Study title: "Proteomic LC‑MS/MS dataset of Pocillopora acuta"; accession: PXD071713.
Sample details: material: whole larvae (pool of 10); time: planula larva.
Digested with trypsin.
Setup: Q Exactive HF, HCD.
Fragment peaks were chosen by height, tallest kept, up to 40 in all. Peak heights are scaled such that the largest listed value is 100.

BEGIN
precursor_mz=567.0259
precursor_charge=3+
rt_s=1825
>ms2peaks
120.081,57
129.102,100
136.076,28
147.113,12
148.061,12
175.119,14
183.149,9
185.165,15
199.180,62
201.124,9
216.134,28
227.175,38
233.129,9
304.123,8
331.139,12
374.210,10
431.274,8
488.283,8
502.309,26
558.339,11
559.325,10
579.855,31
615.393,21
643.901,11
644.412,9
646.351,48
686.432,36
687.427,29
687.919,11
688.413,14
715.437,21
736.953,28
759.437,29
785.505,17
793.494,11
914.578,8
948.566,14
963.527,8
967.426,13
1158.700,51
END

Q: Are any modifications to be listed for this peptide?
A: Nope.

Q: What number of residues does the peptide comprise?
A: Its length is 15 residues.

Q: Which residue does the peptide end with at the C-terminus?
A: Lysine (K).

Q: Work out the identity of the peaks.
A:
147.113 y1
431.274 y3
502.309 y4
615.393 y5
686.432 y6
785.505 y7
948.566 y8
1158.700 y10
579.855 y10++
643.901 y11++
736.953 y13++
793.494 y14++
227.175 b2
914.578 b8
129.102 y1-H2O
199.180 a2
216.134 int. SK
374.210 int. PLY
136.076 immonium Y

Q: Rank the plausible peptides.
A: ILVSKPLYVALAQRK
Assignment confidence: 99%

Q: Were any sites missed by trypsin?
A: 1 in total, after R14.

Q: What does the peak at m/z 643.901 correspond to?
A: At m/z 643.901 the ion is y11++, which denotes the last 11 residues (KPLYVALAQRK), charge 2+.

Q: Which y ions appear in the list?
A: y1, y3, y4, y5, y6, y7, y8, y10, y11, y13 and y14.

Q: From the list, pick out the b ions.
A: b2 and b8.